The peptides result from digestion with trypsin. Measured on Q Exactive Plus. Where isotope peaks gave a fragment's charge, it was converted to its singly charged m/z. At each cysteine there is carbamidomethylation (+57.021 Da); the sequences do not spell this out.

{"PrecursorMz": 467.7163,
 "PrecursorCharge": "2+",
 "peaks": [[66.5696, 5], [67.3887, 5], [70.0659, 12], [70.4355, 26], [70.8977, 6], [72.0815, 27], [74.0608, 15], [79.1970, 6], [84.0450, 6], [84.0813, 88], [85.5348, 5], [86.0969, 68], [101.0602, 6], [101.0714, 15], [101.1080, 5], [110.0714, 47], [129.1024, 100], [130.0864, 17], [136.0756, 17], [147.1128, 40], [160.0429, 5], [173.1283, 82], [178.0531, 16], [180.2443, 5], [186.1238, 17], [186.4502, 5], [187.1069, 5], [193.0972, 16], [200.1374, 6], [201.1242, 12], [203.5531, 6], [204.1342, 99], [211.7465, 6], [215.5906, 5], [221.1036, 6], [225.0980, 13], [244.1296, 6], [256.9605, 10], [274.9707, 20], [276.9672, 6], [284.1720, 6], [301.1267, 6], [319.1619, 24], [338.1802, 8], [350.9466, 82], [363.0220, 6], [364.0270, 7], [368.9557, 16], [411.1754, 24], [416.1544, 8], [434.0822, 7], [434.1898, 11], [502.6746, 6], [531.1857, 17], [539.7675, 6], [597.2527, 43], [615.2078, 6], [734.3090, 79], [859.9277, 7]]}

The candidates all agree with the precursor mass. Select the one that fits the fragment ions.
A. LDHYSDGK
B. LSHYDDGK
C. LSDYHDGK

Answer: B

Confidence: 99%
Marked peaks: 147.1128 = y1; 204.1342 = y2; 319.1619 = y3; 434.1898 = y4; 597.2527 = y5; 734.3090 = y6; 411.1754 = y7^2; 201.1242 = b2; 338.1802 = b3; 129.1024 = y1-H2O; 130.0864 = y1-NH3; 186.1238 = y2-H2O; 187.1069 = y2-NH3; 173.1283 = a2; 225.0980 = internal SH; 416.1544 = internal HYD; 531.1857 = internal HYDD; 84.0813 = immonium K-NH3; 86.0969 = immonium L/I; 101.1080 = immonium K; 110.0714 = immonium H; 136.0756 = immonium Y